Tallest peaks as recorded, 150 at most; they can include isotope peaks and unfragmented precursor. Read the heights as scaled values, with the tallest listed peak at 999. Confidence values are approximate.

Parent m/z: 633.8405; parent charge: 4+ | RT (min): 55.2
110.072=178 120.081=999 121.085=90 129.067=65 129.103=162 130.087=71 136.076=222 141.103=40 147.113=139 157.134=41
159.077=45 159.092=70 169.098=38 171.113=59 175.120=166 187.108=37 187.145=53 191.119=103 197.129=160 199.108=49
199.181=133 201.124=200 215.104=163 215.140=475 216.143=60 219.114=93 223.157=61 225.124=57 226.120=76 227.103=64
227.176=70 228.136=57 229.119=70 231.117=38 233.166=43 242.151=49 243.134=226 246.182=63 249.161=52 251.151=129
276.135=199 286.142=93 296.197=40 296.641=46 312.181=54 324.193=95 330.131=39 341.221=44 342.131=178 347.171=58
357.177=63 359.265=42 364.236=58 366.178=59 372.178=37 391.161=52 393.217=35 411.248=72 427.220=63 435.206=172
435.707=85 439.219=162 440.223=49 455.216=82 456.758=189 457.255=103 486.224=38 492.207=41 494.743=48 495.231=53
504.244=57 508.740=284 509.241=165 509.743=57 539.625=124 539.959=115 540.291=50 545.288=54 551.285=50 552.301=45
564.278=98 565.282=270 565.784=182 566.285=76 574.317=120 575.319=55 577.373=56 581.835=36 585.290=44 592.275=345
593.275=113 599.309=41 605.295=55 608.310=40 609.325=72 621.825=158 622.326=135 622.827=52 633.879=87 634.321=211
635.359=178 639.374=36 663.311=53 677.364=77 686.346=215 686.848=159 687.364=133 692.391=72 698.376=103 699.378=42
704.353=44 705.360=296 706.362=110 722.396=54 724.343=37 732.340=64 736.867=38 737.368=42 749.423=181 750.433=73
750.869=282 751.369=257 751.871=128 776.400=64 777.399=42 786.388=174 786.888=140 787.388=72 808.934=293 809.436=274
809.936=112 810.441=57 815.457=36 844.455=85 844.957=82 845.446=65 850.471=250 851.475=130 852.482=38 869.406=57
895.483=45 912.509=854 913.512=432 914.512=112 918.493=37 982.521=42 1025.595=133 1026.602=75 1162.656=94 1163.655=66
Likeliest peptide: EIVDIGAFAPEDIHIPQIYVHR
ID confidence: 99%
Modified residues: none
Molecular formula: C117H178N30O33
Theoretical neutral mass: 2531.3173 Da
Explained intensity: 57%
Backbone bonds with an ion: 12 of 21
From protein: Succinyl-CoA:3-ketoacid coenzyme A transferase 1, mitochondrial (OXCT1, P55809)
Organism: Homo sapiens
Precursor neutral mass: 2531.333 Da
Specificity: one end was not made by the enzyme
Labelled peaks:
120.081: Imm-F
912.509: y7
215.140: a2
913.512: y7+i
592.275: int(PEDIH)
705.360: int(PEDIHI)
808.934: y13^2
809.436: y13^2+i
243.134: b2
136.076: Imm-Y
201.124: int(DI-CO)
276.135: int(GAF)
456.758: y7^2
342.131: int(PED)
110.072: Imm-H
175.120: y1
215.104: int(VD)
439.219: b4-H2O
1025.595: y8
251.151: int(IH)
539.625: y13^3
574.317: y4
539.959: y13^3+i
593.275: int(PEDIH)+i
809.936: y13^2+2i
914.512: y7+2i
706.362: int(PEDIHI)+i
191.119: int(AF-CO)
457.255: y7^2+i
698.376: b7
324.193: b3-H2O
1162.656: y9
286.142: int(DIG)
219.114: int(AF)
121.085: Imm-F+i
844.455: y14^2
455.216: int(PEDI)
844.957: y14^2+i
226.120: int(PQ)
1026.602: y8+i
411.248: y3
609.325: b6-H2O
229.119: int(DI)
1163.655: y9+i
129.067: int(GA)
845.446: b8
227.103: int(PE)
357.177: int(DIGA)
223.157: int(IH-CO)
216.143: a2+i
366.178: int(DIH)
171.113: int(IG)
347.171: int(GAFA)
364.236: int(IHI)
225.124: b2-H2O
810.441: y13^2+3i
575.319: y4+i
312.181: y2
540.291: y13^3+2i
199.108: int(PE-CO)
440.223: b4-H2O+i
242.151: int(QI)
552.301: b5-H2O
895.483: y7-NH3
699.378: b7+i
141.103: int(AP-CO)
169.098: int(AP)
187.108: int(VD-CO)
581.835: y9^2
815.457: y6

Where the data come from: The specimen is from Homo sapiens. Recorded for this sample: strain: Huh7; material: cells; extract: Flag immunoprecipitate, in-gel trypsin digest. Protease: trypsin. Spectra were acquired by HCD fragmentation; the instrument was Q Exactive HF-X.